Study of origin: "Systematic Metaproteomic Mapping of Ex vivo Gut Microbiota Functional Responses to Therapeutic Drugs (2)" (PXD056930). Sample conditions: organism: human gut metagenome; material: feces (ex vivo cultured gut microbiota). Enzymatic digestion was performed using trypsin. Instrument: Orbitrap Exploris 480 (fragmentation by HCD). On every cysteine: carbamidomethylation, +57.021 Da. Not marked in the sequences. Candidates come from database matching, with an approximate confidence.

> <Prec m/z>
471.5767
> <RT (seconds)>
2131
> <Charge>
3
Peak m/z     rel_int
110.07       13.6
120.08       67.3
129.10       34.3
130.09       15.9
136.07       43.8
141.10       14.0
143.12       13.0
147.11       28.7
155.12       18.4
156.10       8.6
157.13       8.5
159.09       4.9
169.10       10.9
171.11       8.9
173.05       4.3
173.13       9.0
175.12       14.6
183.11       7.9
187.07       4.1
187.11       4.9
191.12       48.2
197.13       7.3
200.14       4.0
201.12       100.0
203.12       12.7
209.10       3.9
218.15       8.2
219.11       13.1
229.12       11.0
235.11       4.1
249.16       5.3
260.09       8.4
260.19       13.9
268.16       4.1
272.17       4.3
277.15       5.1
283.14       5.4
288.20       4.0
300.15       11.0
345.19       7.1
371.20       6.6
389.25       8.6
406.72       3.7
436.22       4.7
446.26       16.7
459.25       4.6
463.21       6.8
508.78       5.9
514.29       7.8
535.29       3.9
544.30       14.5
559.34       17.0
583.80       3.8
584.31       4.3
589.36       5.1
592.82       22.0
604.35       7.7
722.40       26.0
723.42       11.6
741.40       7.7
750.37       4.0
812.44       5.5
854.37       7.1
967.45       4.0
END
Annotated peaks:
mz,ion
147.11,y1 +K
218.15,y2 +A
604.35,y6
741.40,y7 +H
371.20,y7(2+)
812.44,y8 +A
406.72,y8(2+)
535.29,y11(2+) +GSL
229.12,b2 +DI
129.10,y1-18
130.09,y1-17
200.14,y2-18
583.80,y12-18(2+)
201.12,a2
260.09,internal DGS
110.07,imm H
Top candidate: DIDGSLAHAAMLAK 99%
Formula: C60H101N17O20S; Precursor error: -3.3 ppm; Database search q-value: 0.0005; Precursor neutral mass: 1411.708 Da; Peptide ends: one end was not made by the enzyme; Order not fixed by the main ion series: D1-I2, G4-L6, A9-L12